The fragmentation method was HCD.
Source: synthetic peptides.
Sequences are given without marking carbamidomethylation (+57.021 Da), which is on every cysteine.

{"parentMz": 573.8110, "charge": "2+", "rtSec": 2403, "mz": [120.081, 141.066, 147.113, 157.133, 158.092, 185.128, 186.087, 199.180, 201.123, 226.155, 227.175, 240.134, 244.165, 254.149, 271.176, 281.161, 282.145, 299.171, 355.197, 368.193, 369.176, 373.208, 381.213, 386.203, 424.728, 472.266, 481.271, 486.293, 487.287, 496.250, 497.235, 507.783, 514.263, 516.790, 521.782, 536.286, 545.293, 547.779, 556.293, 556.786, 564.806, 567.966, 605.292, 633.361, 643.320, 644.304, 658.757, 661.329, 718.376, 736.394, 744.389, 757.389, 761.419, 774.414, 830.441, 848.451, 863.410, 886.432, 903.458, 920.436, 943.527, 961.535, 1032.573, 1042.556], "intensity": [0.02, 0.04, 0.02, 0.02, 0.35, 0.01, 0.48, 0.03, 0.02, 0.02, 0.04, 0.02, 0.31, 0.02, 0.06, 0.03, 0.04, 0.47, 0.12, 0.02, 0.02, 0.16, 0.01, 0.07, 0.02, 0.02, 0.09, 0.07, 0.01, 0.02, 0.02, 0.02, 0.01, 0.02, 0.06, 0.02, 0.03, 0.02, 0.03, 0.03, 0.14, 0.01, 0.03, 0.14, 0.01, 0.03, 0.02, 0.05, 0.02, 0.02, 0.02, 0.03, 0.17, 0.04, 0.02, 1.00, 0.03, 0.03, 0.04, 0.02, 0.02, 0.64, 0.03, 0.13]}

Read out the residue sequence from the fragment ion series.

With m/z 573.8110 and charge 2+, the precursor has a neutral mass of 1145.607 Da.

y series read C-terminus first; origin at water plus a proton (19.018):
y1 147.113: +128.095 = K
y2 244.165: +97.052 = P
y3 373.208: +129.043 = E
y4 486.293: +113.085 = L/I
y5 633.361: +147.068 = F
y6 761.419: +128.058 = Q
y7 848.451: +87.032 = S
y8 961.535: +113.084 = L/I
y9 1032.573: +71.038 = A
Gap from the last y ion to MH+: 114.04 = N

With a proton (1.007) as the starting point, the b ladder from the N-terminus reads:
b2 186.087: +185.080 = a gap, perhaps A + N, or G + Q
b3 299.171: +113.084 = L/I
b4 386.203: +87.032 = S
b5 514.263: +128.060 = Q
b6 661.329: +147.066 = F
b7 774.414: +113.085 = L/I
b8 903.458: +129.044 = E
From: last b ion; to: whole peptide (MH+ - H2O); difference: 225.15 = a gap, perhaps K + P

The matching sequence is NALSQFIEPK, which has a calculated mass of 1145.608 Da. Telling L from I takes more than these masses.

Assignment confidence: high
Ions assigned: {"120.081": "imm F", "147.113": "y(1)+", "157.133": "int AL-CO", "158.092": "a(2)+", "185.128": "int AL", "186.087": "b(2)+", "201.123": "int LS", "226.155": "y(2)-H2O+", "244.165": "y(2)+", "271.176": "a(3)+", "281.161": "b(3)-H2O+", "282.145": "b(3)-NH3+", "299.171": "b(3)+", "355.197": "y(3)-H2O+", "368.193": "b(4)-H2O+", "369.176": "b(4)-NH3+", "373.208": "y(3)+", "381.213": "y(6)++", "386.203": "b(4)+", "424.728": "y(7)++", "472.266": "y(8)-H2O++", "481.271": "y(8)++", "486.293": "y(4)+", "496.250": "b(5)-H2O+", "497.235": "b(5)-NH3+", "507.783": "y(9)-H2O++", "514.263": "b(5)+", "516.790": "y(9)++", "564.806": "parent-H2O++", "633.361": "y(5)+", "643.320": "b(6)-H2O+", "644.304": "b(6)-NH3+", "661.329": "b(6)+", "744.389": "y(6)-NH3+", "757.389": "b(7)-NH3+", "761.419": "y(6)+", "774.414": "b(7)+", "830.441": "y(7)-H2O+", "848.451": "y(7)+", "886.432": "b(8)-NH3+", "903.458": "b(8)+", "943.527": "y(8)-H2O+", "961.535": "y(8)+", "1032.573": "y(9)+"}